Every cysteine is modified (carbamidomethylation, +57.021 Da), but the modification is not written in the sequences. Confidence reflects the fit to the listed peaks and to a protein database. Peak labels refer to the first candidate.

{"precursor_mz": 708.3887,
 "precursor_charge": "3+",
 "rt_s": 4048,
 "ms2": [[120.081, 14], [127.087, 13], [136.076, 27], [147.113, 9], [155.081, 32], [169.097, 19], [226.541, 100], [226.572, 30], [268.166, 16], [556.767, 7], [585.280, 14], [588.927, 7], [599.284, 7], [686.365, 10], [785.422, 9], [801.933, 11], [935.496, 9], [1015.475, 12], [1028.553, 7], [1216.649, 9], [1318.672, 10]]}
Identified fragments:
147.113: y1 +K
686.365: y5
785.422: y6 +V
1028.553: y9 +ATA
1216.649: y11 +ST
801.933: y15++
935.496: y18++ +PAV
155.081: b2 +GP
127.087: a2
268.166: int. VPA
136.076: Y immonium
Ranked matches: {"GPVPAVLTATSTATAVYYGRK": 0.90}
Mods: none | Formula: C96H155N25O29 | Calculated mass: 2122.1423 Da | Share of listed intensity explained: 41% | Backbone bonds with an ion: 8 of 20 | Order taken from the database: G1-P2, P4-V6, L7-T10, S11-T12, A13-A15, Y17-R20

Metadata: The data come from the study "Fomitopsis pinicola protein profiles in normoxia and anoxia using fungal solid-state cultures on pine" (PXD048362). Sampled organism(s): Fomitopsis pinicola. Proteins run briefly into SDS-PAGE, excised as a single band, trypsin digested; peptides analysed by LC-MS/MS on an Orbitrap (Q-Exactive HF / Exploris 480). Cleavage enzyme: trypsin. For these measurements the instrument was Orbitrap Exploris 480.